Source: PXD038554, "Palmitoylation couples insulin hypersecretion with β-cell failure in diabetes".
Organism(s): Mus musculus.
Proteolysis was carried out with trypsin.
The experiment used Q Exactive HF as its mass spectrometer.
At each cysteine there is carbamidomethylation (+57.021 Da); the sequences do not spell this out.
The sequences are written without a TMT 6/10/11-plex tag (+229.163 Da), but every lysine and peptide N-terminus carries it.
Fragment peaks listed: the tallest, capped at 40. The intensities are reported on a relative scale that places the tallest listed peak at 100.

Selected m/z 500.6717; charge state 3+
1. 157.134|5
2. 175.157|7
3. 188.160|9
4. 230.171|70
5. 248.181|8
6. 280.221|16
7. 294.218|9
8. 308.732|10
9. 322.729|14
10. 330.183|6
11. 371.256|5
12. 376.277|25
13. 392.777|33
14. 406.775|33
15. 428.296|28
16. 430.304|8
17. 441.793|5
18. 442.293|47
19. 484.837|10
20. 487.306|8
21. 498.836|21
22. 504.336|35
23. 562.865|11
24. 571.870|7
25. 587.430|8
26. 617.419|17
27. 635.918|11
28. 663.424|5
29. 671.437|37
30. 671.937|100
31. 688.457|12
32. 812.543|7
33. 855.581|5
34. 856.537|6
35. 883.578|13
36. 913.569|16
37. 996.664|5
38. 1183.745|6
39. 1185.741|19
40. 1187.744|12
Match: KGPAAIQK (firm, 99%)
Molecular formula: C60[13C]12H125N14[15N]3O16; Calculated mass: 1498.9804 Da; Precursor mass error: +8.6 ppm; Explained intensity: 56%; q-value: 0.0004; Protein: Keratin, type I cytoskeletal 9 (KRT9, P35527); Organism: Homo sapiens; Precursor neutral mass: 1498.993 Da
Peak identities: {"tag ion": 230.171, "b1 2+": 294.218, "b2 2+": 322.729, "b3 2+": 371.256, "y1": 376.277, "b4 2+": 406.775, "b5 2+": 442.293, "y2-NH3": 487.306, "b6 2+": 498.836, "y2": 504.336, "b7 2+": 562.865, "b1": 587.430, "y3": 617.419, "y4-NH3": 671.437, "y4": 688.457, "b4": 812.543, "a5": 855.581, "b5": 883.578, "y7": 913.569, "b6": 996.664}